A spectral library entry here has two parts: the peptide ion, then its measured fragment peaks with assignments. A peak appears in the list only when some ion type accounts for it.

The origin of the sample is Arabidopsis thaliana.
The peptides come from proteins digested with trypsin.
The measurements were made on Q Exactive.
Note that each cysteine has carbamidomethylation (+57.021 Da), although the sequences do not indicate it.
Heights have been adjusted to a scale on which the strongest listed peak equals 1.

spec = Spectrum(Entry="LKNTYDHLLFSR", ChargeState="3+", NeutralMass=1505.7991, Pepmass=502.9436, peaks={
    386.733: (0.190, "y(6)++"),
    409.225: (0.262, "y(3)"),
    436.717: (0.128, "b(7)++"),
    522.307: (0.533, "y(4)"),
    576.301: (0.276, "y(9)++"),
    624.308: (0.465, "y(10)-H2O++"),
    633.318: (1.000, "y(10)++"),
    635.388: (0.403, "y(5)"),
    697.370: (0.255, "y(11)++"),
    772.460: (0.330, "y(6)"),
    887.480: (0.402, "y(7)"),
    1050.540: (0.374, "y(8)")
})
Posterior probability: 0.99

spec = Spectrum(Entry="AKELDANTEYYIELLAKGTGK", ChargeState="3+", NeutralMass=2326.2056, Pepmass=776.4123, peaks={
    329.185: (0.162, "b(3)"),
    362.207: (0.250, "y(4)"),
    477.729: (0.075, "b(9)-H2O++"),
    490.302: (0.273, "y(5)"),
    561.340: (0.427, "y(6)"),
    568.271: (0.108, "b(10)++"),
    596.860: (0.038, "y(11)++"),
    649.802: (0.058, "b(11)++"),
    656.408: (0.055, "y(7)-H2O"),
    674.423: (0.526, "y(7)"),
    678.381: (0.052, "y(12)++"),
    752.730: (0.070, "y(20)+++"),
    787.507: (0.474, "y(8)"),
    793.429: (0.043, "y(14)++"),
    843.417: (0.067, "b(8)"),
    850.455: (0.126, "y(15)++"),
    885.961: (0.168, "y(16)++"),
    898.539: (0.148, "y(9)-H2O"),
    916.549: (1.000, "y(9)"),
    943.484: (0.247, "y(17)++"),
    954.455: (0.121, "b(9)-H2O"),
    972.467: (0.518, "b(9)"),
    1000.026: (0.364, "y(18)++"),
    1029.635: (0.676, "y(10)"),
    1064.551: (0.363, "y(19)++"),
    1135.529: (0.747, "b(10)"),
    1192.700: (0.536, "y(11)"),
    1298.597: (0.854, "b(11)"),
    1355.764: (0.579, "y(12)"),
    1540.725: (0.272, "b(13)")
})
Posterior probability: 0.99

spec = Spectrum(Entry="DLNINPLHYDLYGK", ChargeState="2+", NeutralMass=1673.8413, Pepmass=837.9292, peaks={
    325.192: (0.049, "internal-INP"),
    343.159: (0.413, "b(3)"),
    367.199: (0.086, "y(3)"),
    456.249: (0.079, "b(4)"),
    595.309: (0.099, "y(5)"),
    739.377: (0.093, "internal-PLHYDL"),
    758.375: (0.166, "y(6)"),
    829.436: (0.077, "prec-NH3++"),
    895.438: (0.208, "y(7)"),
    1008.530: (0.081, "y(8)"),
    1105.568: (1.000, "y(9)"),
    1195.592: (0.104, "b(10)"),
    1219.617: (0.416, "y(10)"),
    1308.670: (0.140, "b(11)"),
    1446.773: (0.137, "y(12)")
})
Posterior probability: 0.99